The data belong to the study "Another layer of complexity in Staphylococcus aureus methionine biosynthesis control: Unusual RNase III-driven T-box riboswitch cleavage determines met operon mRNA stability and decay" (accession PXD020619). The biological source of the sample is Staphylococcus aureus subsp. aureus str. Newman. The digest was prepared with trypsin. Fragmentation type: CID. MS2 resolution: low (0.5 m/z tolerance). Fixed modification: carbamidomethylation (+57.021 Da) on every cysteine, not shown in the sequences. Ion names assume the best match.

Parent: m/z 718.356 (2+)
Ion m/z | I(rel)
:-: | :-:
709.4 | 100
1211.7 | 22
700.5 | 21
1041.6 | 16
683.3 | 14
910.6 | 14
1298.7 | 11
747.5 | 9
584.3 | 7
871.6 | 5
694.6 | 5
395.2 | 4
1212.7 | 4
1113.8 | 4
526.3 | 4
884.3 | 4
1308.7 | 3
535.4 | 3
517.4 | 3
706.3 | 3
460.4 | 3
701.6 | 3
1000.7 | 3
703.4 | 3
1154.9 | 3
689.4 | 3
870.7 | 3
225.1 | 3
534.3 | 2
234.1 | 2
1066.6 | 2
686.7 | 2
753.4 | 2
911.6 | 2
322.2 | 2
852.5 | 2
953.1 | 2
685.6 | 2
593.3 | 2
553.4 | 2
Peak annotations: 584.3 y5, 747.5 y6 +Y, 910.6 y7 +Y, 1041.6 y8 +M, 1211.7 y10 +GL, 1298.7 y11 +S, 225.1 b2 +HS, 395.2 b4 +GL, 526.3 b5 +M, 689.4 b6 +Y, 852.5 b7 +Y, 1066.6 b9 +TI, 709.4 prec-H2O²⁺, 911.6 y7 13C, 1212.7 y10 13C
Proposed peptide: HSGLMYYTIGQR(+10.01)
Match probability: 99%
Other contenders: n/a
PTMs: a heavy SILAC label on R12
Chemical formula: C57[13C]6H96N14[15N]4O18S
Calculated mass: 1434.6953 Da
Explained intensity: 66%
Protein: tRNA-specific 2-thiouridylase MnmA (mnmA, A6QHG3)
Position in protein: 232-243
Observed mass: 1434.697 Da